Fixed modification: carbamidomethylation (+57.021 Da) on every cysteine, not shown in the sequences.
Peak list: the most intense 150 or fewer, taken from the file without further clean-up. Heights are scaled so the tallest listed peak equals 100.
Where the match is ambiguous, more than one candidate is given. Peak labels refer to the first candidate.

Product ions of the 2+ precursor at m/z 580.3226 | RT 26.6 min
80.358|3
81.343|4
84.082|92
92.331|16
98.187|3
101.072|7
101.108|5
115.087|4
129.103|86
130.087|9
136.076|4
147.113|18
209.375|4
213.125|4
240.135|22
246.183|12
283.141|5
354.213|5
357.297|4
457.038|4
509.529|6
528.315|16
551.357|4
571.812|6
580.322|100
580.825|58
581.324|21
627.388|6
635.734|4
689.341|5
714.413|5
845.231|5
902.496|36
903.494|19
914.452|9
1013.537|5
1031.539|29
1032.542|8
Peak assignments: 147.113 y1, 246.183 y2, 528.315 y5, 627.388 y6, 714.413 y7, 902.496 y9, 1031.539 y10, 689.341 b7, 914.452 b9, 1013.537 b10, 129.103 y1-H2O, 130.087 y1-NH3, 240.135 b2-H2O, 101.108 a1, 571.812 precursor-NH3++, 580.322 precursor++, 283.141 int(GPQ), 84.082 imm. K-NH3, 101.072 imm. Q, 580.825 precursor++ iso1, 581.324 precursor++ iso2, 903.494 y9 iso1, 1032.542 y10 iso1
Sequence: KESTSVGPQVK
Est. probability: 99%
Calculated mass: 1158.6245 Da
Precursor mass error: +5.3 ppm
Bond coverage: 8 of 10
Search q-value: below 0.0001
Source protein: Zinc finger CCCH domain-containing protein 18 (Zc3h18, Q0P678)
Organism: Mus musculus
Neutral mass: 1158.631 Da

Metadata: The origin of the sample is Mus musculus. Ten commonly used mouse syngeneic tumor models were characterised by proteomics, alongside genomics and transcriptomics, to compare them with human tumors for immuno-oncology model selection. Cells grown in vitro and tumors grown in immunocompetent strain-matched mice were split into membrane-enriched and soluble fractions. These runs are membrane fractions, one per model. Conditions of this sample: strain: EL4; tumor type: T cell lymphoma; extract: membrane-enriched fraction. Proteins were cut into peptides with trypsin. How were the spectra acquired? On Q Exactive, using HCD.